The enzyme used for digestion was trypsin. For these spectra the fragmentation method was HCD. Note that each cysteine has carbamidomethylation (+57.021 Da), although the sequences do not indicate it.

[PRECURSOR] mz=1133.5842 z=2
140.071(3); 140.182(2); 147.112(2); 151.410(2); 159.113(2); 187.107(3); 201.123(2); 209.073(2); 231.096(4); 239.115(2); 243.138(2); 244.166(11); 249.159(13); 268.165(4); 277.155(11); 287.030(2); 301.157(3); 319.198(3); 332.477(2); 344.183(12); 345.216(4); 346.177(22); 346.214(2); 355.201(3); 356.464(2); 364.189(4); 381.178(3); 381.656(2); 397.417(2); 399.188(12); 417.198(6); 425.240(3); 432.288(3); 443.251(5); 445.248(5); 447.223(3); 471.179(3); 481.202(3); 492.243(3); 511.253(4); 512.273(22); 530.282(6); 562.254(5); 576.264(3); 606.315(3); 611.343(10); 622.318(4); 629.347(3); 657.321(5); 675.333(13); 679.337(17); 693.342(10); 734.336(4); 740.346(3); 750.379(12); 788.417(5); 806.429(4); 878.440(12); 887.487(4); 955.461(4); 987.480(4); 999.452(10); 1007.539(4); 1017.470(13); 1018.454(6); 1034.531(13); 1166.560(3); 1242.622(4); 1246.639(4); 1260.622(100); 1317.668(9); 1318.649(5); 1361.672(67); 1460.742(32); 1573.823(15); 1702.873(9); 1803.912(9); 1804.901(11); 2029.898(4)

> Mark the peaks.
147.112 -> y1+ +K; 244.166 -> y2+ +P; 345.216 -> y3+ +T; 622.318 -> y6+ +GGY; 679.337 -> y7+ +G; 750.379 -> y8+ +A; 878.440 -> y9+ +Q; 1034.531 -> y11+ +GV; 1260.622 -> y13+ +PE; 1361.672 -> y14+ +T; 1460.742 -> y15+ +V; 1573.823 -> y16+ +L; 1702.873 -> y17+ +E; 1803.912 -> y18+ +T; 277.155 -> b2+ +YI; 364.189 -> b3+ +S; 693.342 -> b6+ +VTE; 806.429 -> b7+ +L; 1242.622 -> y13-H2O+; 346.177 -> b3-H2O+; 445.248 -> b4-H2O+; 675.333 -> b6-H2O+; 788.417 -> b7-H2O+; 887.487 -> b8-H2O+; 249.159 -> a2+; 159.113 -> internal SV-CO; 187.107 -> internal SV; 201.123 -> internal IS; 231.096 -> internal TE; 344.183 -> internal TEL; 417.198 -> internal SVTE; 443.251 -> internal VTEL; 511.253 -> internal PEGVQ; 1804.901 -> y18+ isotope

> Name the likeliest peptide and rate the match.
YISVTELVTPEGVQAGGGYTPK [99%]

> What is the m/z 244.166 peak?
m/z 244.166 = y2+; the last 2 residues (PK), charge 1+.

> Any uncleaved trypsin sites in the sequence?
None present.

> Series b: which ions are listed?
b2, b3, b6 and b7.